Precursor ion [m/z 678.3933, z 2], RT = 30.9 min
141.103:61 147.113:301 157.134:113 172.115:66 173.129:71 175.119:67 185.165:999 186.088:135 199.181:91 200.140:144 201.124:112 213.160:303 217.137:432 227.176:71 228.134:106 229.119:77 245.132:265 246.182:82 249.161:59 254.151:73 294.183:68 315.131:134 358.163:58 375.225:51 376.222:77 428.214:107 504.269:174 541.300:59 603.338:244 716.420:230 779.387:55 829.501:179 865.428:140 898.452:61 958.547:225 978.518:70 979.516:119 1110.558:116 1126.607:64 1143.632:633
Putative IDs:
#1 VIGQEIIVEEVK, near certain
Chemical formula: C61H106N14O20
Calculated monoisotopic mass: 1354.7708 Da
Mass error: +0.9 ppm
Matched intensity: 66%
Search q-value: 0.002
Observed mass: 1354.772 Da
Peak identities: y1+ 147.113; a2+ 185.165; internal GQ 186.088; internal II-CO 199.181; internal VE-CO 201.124; b2+ 213.160; internal II 227.176; internal VE 229.119; y2+ 246.182; internal GQE 315.131; internal VEE 358.163; y3+ 375.225; internal IGQE 428.214; y4+ 504.269; y5+ 603.338; y6+ 716.420; y7+ 829.501; y8+ 958.547; y10-NH3+ 1126.607; y10+ 1143.632

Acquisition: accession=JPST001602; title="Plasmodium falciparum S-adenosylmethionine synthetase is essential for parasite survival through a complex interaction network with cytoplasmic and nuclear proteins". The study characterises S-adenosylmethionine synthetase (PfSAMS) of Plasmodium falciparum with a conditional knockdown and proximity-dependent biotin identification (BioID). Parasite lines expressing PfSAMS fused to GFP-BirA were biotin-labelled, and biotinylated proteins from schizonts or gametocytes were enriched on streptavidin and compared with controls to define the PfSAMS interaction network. Experimental condition: organism: Plasmodium falciparum; strain: NF54; extract: streptavidin pull-down of biotinylated proteins; method: nanoLC-MS/MS Orbitrap Exploris 480 DDA positive mode. Digestion of the proteins employed trypsin. The spectra were recorded with HCD fragmentation.